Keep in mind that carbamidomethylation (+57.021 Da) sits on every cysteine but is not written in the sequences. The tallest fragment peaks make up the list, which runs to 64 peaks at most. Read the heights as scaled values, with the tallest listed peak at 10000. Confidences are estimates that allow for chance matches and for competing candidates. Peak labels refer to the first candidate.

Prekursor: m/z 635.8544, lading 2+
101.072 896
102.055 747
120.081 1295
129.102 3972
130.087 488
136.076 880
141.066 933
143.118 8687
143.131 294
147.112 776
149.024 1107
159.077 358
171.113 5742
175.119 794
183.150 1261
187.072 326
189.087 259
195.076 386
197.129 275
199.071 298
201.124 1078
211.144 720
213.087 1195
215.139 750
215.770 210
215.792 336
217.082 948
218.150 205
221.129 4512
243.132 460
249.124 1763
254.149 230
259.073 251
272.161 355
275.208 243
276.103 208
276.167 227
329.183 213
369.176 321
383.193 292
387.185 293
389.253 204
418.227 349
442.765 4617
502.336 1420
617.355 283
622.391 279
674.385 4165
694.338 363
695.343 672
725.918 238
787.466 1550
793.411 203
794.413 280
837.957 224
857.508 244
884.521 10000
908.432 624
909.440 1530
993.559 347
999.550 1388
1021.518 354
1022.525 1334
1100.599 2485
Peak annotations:
| m/z | ion |
|---|---|
| 143.118 | a2 |
| 171.113 | b2 |
| 175.119 | y1 |
| 183.150 | int. PL-CO |
| 189.087 | int. TD-CO |
| 197.129 | int. LT-H2O |
| 199.071 | int. TD-H2O |
| 201.124 | int. VT |
| 211.144 | int. PL |
| 213.087 | int. DP |
| 215.139 | int. LT |
| 217.082 | int. TD |
| 254.149 | b3-H2O |
| 272.161 | b3 |
| 276.167 | y2 |
| 329.183 | y6-NH3++ |
| 369.176 | b4-H2O |
| 383.193 | int. DPLG |
| 387.185 | b4 |
| 389.253 | y3 |
| 442.765 | y8++ |
| 502.336 | y4 |
| 674.385 | y6 |
| 787.466 | y7 |
| 884.521 | y8 |
| 999.550 | y9 |
| 1100.599 | y10 |
Putative IDs:
  AVTDPLGDLLTR (prob. 99%)
Modified residues: none; Molecular formula: C55H95N15O19; Calculated monoisotopic mass: 1269.6929 Da; Precursor error: +1.1 ppm; Matched intensity: 64%; Neutral mass: 1269.694 Da; Stretches of unproven order: A1-V2, G7-D8

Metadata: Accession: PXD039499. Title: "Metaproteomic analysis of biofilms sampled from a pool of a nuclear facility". Bead-beating extraction, short SDS-PAGE band, reduction and alkylation, trypsin digestion; nanoLC on C18, 60 min gradient, Q Exactive HF data-dependent top20. The sample: organism: biofilm bacterial community (Sphingomonas, Caulobacter, Acidovorax); material: biofilm scraped from pool wall; setting: storage pool for radioactive materials in a nuclear facility. The digesting enzyme was trypsin. The instrument in this experiment was Q Exactive HF.